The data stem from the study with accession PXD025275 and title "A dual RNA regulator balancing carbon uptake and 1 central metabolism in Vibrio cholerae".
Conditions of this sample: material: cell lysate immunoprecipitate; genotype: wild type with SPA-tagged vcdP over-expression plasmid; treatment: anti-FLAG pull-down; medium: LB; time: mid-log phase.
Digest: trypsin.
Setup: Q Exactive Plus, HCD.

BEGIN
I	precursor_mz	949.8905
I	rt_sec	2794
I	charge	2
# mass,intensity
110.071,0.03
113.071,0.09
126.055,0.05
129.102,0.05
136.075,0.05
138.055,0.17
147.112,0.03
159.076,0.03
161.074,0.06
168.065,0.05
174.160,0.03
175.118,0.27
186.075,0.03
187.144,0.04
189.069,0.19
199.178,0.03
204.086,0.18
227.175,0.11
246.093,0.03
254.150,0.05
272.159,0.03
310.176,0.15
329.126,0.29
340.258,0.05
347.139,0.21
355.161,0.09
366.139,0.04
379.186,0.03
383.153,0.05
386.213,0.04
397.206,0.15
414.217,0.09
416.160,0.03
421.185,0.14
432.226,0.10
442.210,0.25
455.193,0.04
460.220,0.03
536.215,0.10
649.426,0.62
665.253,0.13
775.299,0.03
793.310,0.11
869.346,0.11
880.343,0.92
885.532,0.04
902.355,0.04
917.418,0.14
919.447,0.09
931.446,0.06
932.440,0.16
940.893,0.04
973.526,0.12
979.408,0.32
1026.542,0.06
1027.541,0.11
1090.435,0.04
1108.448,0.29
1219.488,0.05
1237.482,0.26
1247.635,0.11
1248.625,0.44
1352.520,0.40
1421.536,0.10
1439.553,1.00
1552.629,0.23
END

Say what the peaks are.
175.118 y1+ +R, 421.185 y3+ +MD, 536.215 y4+ +D, 665.253 y5+ +E, 793.310 y6+ +Q, 880.343 y7+ +S, 979.408 y8+ +V, 1108.448 y9+ +E, 1237.482 y10+ +E, 1352.520 y11+ +D, 1439.553 y12+ +S, 1552.629 y13+ +I, 189.069 b2+ +GM, 246.093 b3+ +G, 347.139 b4+ +T, 460.220 b5+ +I, 775.299 y6-H2O+, 1090.435 y9-H2O+, 1219.488 y10-H2O+, 1421.536 y12-H2O+, 329.126 b4-H2O+, 442.210 b5-H2O+, 902.355 b9-H2O+, 161.074 a2+, 432.226 a5+, 159.076 int GT, 254.150 int GTI-H2O, 272.159 int GTI

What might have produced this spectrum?
GMGTISDEEVSQEDMDR
Estimated probability: 99%
Alternative assignments: nothing close

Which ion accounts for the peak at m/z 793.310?
At m/z 793.310: y6+, corresponding to the last 6 residues (QEDMDR), charge 1+.